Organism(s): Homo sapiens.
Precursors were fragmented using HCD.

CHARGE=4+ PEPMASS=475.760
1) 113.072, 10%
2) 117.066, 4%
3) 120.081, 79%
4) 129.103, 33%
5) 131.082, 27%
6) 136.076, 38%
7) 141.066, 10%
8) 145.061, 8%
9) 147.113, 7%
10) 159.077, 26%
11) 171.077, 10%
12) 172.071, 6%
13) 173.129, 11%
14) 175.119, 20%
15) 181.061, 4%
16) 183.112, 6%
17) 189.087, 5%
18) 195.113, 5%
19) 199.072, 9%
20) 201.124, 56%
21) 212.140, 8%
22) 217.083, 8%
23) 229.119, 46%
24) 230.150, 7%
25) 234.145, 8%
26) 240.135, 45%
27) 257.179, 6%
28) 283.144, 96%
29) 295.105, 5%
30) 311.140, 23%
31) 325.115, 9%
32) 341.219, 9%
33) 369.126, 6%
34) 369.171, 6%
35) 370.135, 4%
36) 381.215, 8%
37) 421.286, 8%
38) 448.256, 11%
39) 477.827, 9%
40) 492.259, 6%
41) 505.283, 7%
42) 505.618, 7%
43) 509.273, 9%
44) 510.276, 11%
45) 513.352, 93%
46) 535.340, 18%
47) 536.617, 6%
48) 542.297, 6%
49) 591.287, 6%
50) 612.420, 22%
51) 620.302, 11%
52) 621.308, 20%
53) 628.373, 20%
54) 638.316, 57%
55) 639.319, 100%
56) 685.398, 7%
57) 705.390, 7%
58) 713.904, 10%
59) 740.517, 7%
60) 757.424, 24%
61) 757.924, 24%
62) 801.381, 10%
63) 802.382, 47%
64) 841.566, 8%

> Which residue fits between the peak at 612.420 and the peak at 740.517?
The gap comes to 128.097. The residue that fits is lysine (K), residue mass 128.095.

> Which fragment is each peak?
mz,ion
175.119,y(1) +R
513.352,y(4) +PLK
257.179,y(4)++
612.420,y(5) +V
740.517,y(6) +K
841.566,y(7) +T
421.286,y(7)++
477.827,y(8)++ +L
535.340,y(9)++ +D
628.373,y(11)++ +GE
685.398,y(12)++ +N
713.904,y(13)++ +G
757.424,y(14)++ +S
505.283,y(14)+++
159.077,b(2) +GT
705.390,y(13)-NH3++
141.066,b(2)-H2O
240.135,b(3)-H2O
131.082,a(2)
230.150,a(3)
505.618,y(14)+++ 13C
757.924,y(14)++ 13C

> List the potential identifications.
GTVESGNGEDLTKVPLKR
Probability correct: 0.99

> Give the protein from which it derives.
Lariat debranching enzyme (DBR1, Q9UK59), residues 495 to 512.